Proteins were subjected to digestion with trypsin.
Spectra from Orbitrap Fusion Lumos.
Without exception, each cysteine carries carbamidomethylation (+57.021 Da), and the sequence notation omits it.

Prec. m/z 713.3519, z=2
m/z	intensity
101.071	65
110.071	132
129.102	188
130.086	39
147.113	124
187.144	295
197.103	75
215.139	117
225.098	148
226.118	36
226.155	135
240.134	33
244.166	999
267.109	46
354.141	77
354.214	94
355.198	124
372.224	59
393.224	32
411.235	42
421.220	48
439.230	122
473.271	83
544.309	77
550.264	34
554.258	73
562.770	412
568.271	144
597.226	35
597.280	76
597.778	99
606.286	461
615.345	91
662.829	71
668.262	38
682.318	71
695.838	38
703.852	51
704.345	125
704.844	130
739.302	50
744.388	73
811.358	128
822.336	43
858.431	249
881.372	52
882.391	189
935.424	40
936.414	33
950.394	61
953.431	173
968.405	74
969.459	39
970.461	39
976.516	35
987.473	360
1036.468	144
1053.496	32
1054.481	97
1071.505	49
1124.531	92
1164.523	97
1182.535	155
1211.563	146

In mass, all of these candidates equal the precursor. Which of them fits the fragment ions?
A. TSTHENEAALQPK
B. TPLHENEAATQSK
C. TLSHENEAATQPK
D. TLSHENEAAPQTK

C
Matches (b and y ions) = 6 for A, 2 for B, 23 for C and 19 for D.

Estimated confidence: very high, 99%
Ion assignments: 101.071 (imm(Q)), 110.071 (imm(H)), 129.102 (y1-18), 130.086 (y1-17), 147.113 (y1), 187.144 (a2), 197.103 (internal SH-28), 215.139 (b2), 225.098 (internal SH), 226.118 (internal QP), 226.155 (y2-18), 244.166 (y2), 267.109 (internal HE), 354.141 (internal SHE), 354.214 (y3-18), 355.198 (y3-17), 372.224 (y3), 411.235 (a4), 421.220 (b4-18), 439.230 (b4), 473.271 (y4), 544.309 (y5), 550.264 (b5-18), 554.258 (y10-17(2+)), 562.770 (y10(2+)), 568.271 (b5), 597.280 (y11-18(2+)), 597.778 (y11-17(2+)), 606.286 (y11(2+)), 615.345 (y6), 662.829 (y12(2+)), 682.318 (b6), 704.345 (parent-18(2+)), 704.844 (parent-17(2+)), 744.388 (y7), 811.358 (b7), 858.431 (y8), 882.391 (b8), 935.424 (b9-18), 953.431 (b9), 969.459 (y9-18), 970.461 (y9-18 13C), 987.473 (y9), 1036.468 (b10-18), 1054.481 (b10), 1124.531 (y10), 1164.523 (b11-18), 1182.535 (b11), 1211.563 (y11)